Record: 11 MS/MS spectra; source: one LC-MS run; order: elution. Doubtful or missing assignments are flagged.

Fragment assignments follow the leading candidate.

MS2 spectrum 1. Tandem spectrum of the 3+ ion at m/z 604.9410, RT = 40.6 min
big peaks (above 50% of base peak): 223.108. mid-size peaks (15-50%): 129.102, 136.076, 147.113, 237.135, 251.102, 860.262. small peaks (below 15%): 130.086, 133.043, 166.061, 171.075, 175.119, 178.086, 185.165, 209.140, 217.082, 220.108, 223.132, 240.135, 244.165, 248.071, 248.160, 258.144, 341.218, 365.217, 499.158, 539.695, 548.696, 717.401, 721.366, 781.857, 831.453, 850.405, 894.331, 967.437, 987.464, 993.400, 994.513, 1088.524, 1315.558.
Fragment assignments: 248.160 (y2 +KT), 721.366 (y7), 850.405 (y8 +E), 987.464 (y9 +H), 1088.524 (y10 +T), 781.857 (y14²⁺), 251.102 (b2 +SY), 223.108 (a2), 133.043 (imm C(cam)), 136.076 (imm Y)
Proposed sequence: SYSC[Carbamidomethyl]QVTHEGSTVEKT
Posterior probability: 90%
Mods: carbamidomethylation on C4
Matched intensity: 41%

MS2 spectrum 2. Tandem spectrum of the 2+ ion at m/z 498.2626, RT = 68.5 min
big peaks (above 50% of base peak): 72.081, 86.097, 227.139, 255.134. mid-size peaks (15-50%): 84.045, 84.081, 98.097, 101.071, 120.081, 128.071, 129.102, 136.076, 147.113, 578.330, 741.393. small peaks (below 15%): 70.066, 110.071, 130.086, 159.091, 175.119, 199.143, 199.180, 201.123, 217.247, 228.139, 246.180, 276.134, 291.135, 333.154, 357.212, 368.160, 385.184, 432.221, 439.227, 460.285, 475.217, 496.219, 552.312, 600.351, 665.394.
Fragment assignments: 147.113 (y1 +K), 246.180 (y2 +V), 578.330 (y5 +GFQ), 741.393 (y6 +Y), 255.134 (b2 +[Delta:H(2)C(2)]-VE), 475.217 (b4 +YG), 129.102 (y1-H2O), 130.086 (y1-NH3), 357.212 (y3-NH3), 98.097 (a1), 227.139 (a2), 276.134 (FQ internal), 333.154 (GFQ internal), 368.160 (YGF internal), 432.221 (GFQV internal), 496.219 (YGFQ internal), 72.081 (imm V), 84.045 (imm E-H2O), 84.081 (imm K-NH3), 101.071 (imm Q), 120.081 (imm F), 136.076 (imm Y)
Proposed sequence: [Delta:H(2)C(2)]-VEYGFQVK
Posterior probability: 85%
Mods: an acetaldehyde adduct on the N-terminus
Matched intensity: 71%

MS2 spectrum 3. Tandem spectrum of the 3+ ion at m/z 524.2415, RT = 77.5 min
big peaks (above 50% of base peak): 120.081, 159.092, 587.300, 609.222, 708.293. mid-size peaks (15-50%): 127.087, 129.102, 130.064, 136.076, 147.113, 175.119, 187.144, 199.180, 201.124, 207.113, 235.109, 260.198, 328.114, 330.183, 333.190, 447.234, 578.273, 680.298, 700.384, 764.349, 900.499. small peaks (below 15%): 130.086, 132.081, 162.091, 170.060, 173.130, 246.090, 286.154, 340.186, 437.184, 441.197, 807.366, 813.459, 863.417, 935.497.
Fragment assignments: 147.113 (y1 +K), 333.190 (y2 +W), 447.234 (y3 +N), 578.273 (y4 +M), 764.349 (y5 +W), 863.417 (y6 +V), 437.184 (b4), 609.222 (b6 +DG), 708.293 (b7 +V), 807.366 (b8 +V), 129.102 (y1-H2O), 130.086 (y1-NH3), 680.298 (a7), 246.090 (MN internal), 286.154 (VW internal), 159.092 (imm W)
Proposed sequence: [Delta:H(2)C(2)]-HGTDDGVVWMNWK
Posterior probability: 85%
Mods: an acetaldehyde adduct on the N-terminus
Matched intensity: 48%

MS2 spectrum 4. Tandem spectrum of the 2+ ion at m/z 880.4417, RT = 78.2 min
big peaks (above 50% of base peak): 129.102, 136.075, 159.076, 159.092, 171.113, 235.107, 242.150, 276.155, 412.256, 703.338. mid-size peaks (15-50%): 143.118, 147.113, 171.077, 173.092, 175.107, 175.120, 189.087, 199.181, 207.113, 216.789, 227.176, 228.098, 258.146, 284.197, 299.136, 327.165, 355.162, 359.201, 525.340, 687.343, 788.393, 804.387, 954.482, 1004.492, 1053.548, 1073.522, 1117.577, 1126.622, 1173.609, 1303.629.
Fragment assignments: 175.107 (y2 +GV), 276.155 (y3 +T), 171.113 (b2 +AV), 284.197 (b3 +L), 412.256 (b4 +Q), 525.340 (b5 +L), 954.482 (b9), 1053.548 (b10 +V), 258.146 (y3-H2O), 143.118 (a2)
Proposed sequence: AVLQLNEEGVDTAGSTGV
Posterior probability: 90%
Mods: none
Matched intensity: 26%

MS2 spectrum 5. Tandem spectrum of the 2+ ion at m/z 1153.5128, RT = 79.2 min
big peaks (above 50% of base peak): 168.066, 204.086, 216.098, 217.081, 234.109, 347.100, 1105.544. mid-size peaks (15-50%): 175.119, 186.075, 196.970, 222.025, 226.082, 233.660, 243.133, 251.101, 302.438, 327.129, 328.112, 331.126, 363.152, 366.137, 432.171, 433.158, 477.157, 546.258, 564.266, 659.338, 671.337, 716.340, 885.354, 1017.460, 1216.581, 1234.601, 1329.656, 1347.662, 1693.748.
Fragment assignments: 234.109 (y2 +NT), 363.152 (y3 +E), 243.133 (b2 +EL), 564.266 (b5 +SSF), 1105.544 (b10), 1234.601 (b11 +E), 1347.662 (b12 +L), 1693.748 (b15 +C[Carbamidomethyl]AD), 216.098 (y2-H2O), 217.081 (y2-NH3), 432.171 (y4-H2O), 433.158 (y4-NH3), 546.258 (b5-H2O), 659.338 (b6-H2O), 1216.581 (b11-H2O), 1329.656 (b12-H2O), 251.101 (YS internal), 331.126 (SEN internal), 347.100 (C[Carbamidomethyl]AD internal)
Proposed sequence: ELSSFIDKGQELC[Carbamidomethyl]ADYSENT
Posterior probability: 90%
Mods: carbamidomethylation on C13
Matched intensity: 60%

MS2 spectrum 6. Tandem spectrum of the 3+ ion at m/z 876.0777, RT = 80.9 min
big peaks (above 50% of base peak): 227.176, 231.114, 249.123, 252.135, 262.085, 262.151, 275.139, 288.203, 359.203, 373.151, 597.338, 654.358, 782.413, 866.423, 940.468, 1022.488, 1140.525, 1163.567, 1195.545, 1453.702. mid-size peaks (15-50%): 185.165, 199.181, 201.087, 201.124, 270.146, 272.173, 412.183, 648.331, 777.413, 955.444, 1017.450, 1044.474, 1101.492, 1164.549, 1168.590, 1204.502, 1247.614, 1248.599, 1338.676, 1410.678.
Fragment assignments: 288.203 (y2 +LR), 597.338 (y5 +PPD), 654.358 (y6 +G), 782.413 (y8 +GA), 1044.474 (y10 +M[Oxidation]D), 1204.502 (y11 +C[Carbamidomethyl]), 866.423 (b8), 1195.545 (b11 +EEA), 252.135 (GPP internal)
Proposed sequence: C[Carbamidomethyl]VGHALEVEEALLC[Carbamidomethyl]M[Oxidation]DGAGPPDLR at M+1
Posterior probability: 90%
Mods: carbamidomethylation on C1, carbamidomethylation on C14 and oxidation on M15
Matched intensity: 28%

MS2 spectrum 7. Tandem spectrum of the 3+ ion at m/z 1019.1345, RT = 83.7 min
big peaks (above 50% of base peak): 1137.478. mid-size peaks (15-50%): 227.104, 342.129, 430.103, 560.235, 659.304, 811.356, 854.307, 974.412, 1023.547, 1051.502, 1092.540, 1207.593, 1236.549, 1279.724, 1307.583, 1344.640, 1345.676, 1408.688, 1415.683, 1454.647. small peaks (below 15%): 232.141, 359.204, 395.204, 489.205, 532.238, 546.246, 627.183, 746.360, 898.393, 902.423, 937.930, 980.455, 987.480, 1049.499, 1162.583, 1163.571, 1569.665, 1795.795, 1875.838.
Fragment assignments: 232.141 (y2 +GR), 546.246 (y5 +GPC[Carbamidomethyl]), 746.360 (y7 +SL), 980.455 (y9 +SF), 1051.502 (y10 +A), 1207.593 (y12 +GV), 1344.640 (y13 +H), 1415.683 (y14 +A), 937.930 (y18²⁺), 987.480 (y19²⁺ +V), 1092.540 (y21²⁺ +PL), 1162.583 (y23-H2O²⁺), 854.307 (b10-H2O), 430.103 (C[Carbamidomethyl]N[Ammonia-loss]GD internal)
Proposed sequence: GGIC[Carbamidomethyl]N[Ammonia-loss]GDGGTPLVC[Carbamidomethyl]EGLAHGVASFSLGPC[Carbamidomethyl]GR
Posterior probability: 35%

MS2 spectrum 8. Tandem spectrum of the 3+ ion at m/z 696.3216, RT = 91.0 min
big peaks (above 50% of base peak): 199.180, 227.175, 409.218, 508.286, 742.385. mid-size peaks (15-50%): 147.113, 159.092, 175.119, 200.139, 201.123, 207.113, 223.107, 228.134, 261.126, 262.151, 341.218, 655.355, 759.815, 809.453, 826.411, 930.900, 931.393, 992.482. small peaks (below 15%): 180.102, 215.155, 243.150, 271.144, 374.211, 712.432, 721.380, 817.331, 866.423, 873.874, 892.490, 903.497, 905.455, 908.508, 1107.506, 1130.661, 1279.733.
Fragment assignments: 175.119 (y1 +R), 262.151 (y2 +S), 409.218 (y3 +F), 508.286 (y4 +V), 655.355 (y5 +F), 742.385 (y6 +S), 905.455 (y7 +Y), 992.482 (y8 +S), 759.815 (y13²⁺), 817.331 (y14²⁺ +D), 873.874 (y15²⁺ +L), 930.900 (y16²⁺ +N), 227.175 (b2 +LL), 341.218 (b3 +N), 199.180 (a2), 200.139 (LN-CO internal), 228.134 (LN internal), 931.393 (y16²⁺ iso1)
Proposed sequence: LLNLDGTC[Carbamidomethyl]ADSYSFVFSR, carrying a sodium ion in place of a proton (+21.982 Da) at an undetermined site
Posterior probability: 90%

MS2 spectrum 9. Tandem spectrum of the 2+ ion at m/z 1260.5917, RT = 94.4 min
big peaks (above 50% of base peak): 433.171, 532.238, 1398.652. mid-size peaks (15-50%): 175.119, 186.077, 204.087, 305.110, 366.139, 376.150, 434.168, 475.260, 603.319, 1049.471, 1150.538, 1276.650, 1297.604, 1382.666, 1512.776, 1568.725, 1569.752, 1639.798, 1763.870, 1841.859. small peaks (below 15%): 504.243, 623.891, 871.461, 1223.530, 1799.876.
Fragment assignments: 175.119 (y1 +R), 475.260 (y4 +TAQ), 603.319 (y5 +Q), 1150.538 (y11), 1297.604 (y12 +F), 1398.652 (y13 +T), 1639.798 (y16 +AGL), 1841.859 (y18 +SD), 305.110 (b2 +[Delta:H(2)C(2)]-DY), 376.150 (b3 +A), 433.171 (b4 +G), 532.238 (b5 +V), 504.243 (a5)
Proposed sequence: [Delta:H(2)C(2)]-DYAGVFSDAGLTFTSSSGQQTAQR
Posterior probability: 90%
Mods: an acetaldehyde adduct on the N-terminus
Matched intensity: 60%

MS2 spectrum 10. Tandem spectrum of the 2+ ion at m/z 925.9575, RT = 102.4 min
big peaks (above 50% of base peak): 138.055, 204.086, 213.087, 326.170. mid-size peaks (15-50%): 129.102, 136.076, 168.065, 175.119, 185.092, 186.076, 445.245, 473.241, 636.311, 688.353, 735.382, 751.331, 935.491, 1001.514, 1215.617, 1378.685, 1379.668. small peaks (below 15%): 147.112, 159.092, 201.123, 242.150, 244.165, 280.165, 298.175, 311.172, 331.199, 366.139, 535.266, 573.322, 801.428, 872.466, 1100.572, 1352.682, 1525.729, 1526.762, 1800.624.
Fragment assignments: 147.112 (y1 +K), 244.165 (y2 +P), 331.199 (y3 +S), 573.322 (y5 +LE), 688.353 (y6 +D), 801.428 (y7 +L), 872.466 (y8 +A), 1001.514 (y9 +E), 1100.572 (y10 +V), 1215.617 (y11 +D), 1378.685 (y12 +Y), 1525.729 (y13 +F), 213.087 (b2 +[Delta:H(2)C(2)]-AD), 326.170 (b3 +L), 473.241 (b4 +F), 636.311 (b5 +Y), 751.331 (b6 +D), 129.102 (y1-H2O), 185.092 (a2), 298.175 (a3), 445.245 (a4), 136.076 (imm Y)
Proposed sequence: [Delta:H(2)C(2)]-ADLFYDVEALDLESPK
Posterior probability: 85%
Mods: an acetaldehyde adduct on the N-terminus
Matched intensity: 59%

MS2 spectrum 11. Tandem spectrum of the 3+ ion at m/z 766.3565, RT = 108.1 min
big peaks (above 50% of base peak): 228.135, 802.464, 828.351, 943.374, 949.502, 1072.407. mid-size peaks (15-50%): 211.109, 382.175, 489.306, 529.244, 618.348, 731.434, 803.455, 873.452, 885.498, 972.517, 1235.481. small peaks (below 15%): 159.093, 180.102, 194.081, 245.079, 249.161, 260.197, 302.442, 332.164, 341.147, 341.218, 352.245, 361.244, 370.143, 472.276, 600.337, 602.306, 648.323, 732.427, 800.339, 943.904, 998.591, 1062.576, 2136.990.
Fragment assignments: 260.197 (y2 +IK), 361.244 (y3 +T), 489.306 (y4 +Q), 618.348 (y5 +E), 731.434 (y6 +I), 802.464 (y7 +A), 949.502 (y8 +M[Oxidation]), 1062.576 (y9 +I), 228.135 (b2 +VQ), 341.218 (b3 +L), 828.351 (b7), 943.374 (b8 +D), 1072.407 (b9 +E), 1235.481 (b10 +Y), 472.276 (y4-NH3), 600.337 (y5-H2O), 885.498 (y8-CH4SO), 998.591 (y9-CH4SO), 211.109 (b2-NH3), 245.079 (DE internal), 332.164 (IM[Oxidation]A internal)
Proposed sequence: VQLSNDFDEYIM[Oxidation]AIEQTIK + an aluminium ion in place of three protons (+23.958 Da) (site open)
Posterior probability: 90%

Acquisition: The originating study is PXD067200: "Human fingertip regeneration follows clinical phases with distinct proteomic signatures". Source species: Homo sapiens. Sample details: material: wound fluid; clinical group: fingertip amputation wound; treatment: silicone finger cap. Enzyme: trypsin. The peptides were measured on Q Exactive HF.